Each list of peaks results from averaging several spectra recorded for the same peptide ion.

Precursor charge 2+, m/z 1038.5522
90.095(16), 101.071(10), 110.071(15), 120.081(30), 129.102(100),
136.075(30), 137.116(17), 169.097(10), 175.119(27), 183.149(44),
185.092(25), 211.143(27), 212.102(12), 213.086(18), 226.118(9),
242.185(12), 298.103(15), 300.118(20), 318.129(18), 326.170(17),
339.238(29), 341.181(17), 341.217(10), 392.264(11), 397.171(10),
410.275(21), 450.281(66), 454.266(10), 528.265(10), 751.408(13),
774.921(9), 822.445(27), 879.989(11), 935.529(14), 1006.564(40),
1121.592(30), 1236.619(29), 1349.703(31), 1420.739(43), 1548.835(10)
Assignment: TTDPLKALDDAIASVDKFR
ID confidence: 99%
Mods: none
Calculated mass: 2075.0899 Da
Intensity explained: 70%
Peak identities:
90.095(16) (none), 101.071(10) (none), 110.071(15) (none), 120.081(30) (Imm-F), 129.102(100) (none),
136.075(30) (none), 137.116(17) (none), 169.097(10) (none), 175.119(27) (y1), 183.149(44) (internal PL-CO),
185.092(25) (b2-H2O), 211.143(27) (internal PL), 212.102(12) (none), 213.086(18) (internal DP), 226.118(9) (none),
242.185(12) (internal LK), 298.103(15) (none), 300.118(20) (b3-H2O), 318.129(18) (b3), 326.170(17) (internal DPL),
339.238(29) (internal PLK), 341.181(17) (none), 341.217(10) (none), 392.264(11) (none), 397.171(10) (b4-H2O),
410.275(21) (internal PLKA), 450.281(66) (y3), 454.266(10) (internal DPLK), 528.265(10) (b5), 751.408(13) (y6),
774.921(9) (y14++), 822.445(27) (y7), 879.989(11) (y16++), 935.529(14) (y8), 1006.564(40) (y9),
1121.592(30) (y10), 1236.619(29) (y11), 1349.703(31) (y12), 1420.739(43) (y13), 1548.835(10) (y14)

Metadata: The biological material was derived from Escherichia coli. Acquired with HCD fragmentation.